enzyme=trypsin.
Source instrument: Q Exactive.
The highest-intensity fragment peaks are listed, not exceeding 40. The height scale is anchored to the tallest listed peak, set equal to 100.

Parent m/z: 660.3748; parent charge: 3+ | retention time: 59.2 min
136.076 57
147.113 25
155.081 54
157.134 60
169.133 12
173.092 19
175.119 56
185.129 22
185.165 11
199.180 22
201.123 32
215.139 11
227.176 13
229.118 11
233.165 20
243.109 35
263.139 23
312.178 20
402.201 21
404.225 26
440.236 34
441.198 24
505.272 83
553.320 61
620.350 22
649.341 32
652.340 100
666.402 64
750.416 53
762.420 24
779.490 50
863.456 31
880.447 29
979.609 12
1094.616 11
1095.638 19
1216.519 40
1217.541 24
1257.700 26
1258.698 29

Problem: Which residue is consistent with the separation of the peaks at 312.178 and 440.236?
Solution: gap=128.058; residue=glutamine (Q); residue mass=128.059

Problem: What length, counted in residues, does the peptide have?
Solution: Peptide length = 17 residues.

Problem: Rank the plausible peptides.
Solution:
* GPVNQLLYDSLLLLQHR: high

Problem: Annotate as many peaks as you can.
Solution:
- y5, 666.402
- y4, 553.320
- imm. Y, 136.076
- y1, 175.119
- b2, 155.081
- y6, 779.490
- y3, 440.236
- y10 iso1, 1258.698
- y10, 1257.700
- y10-H2O++, 620.350
- y2, 312.178
- y8, 979.609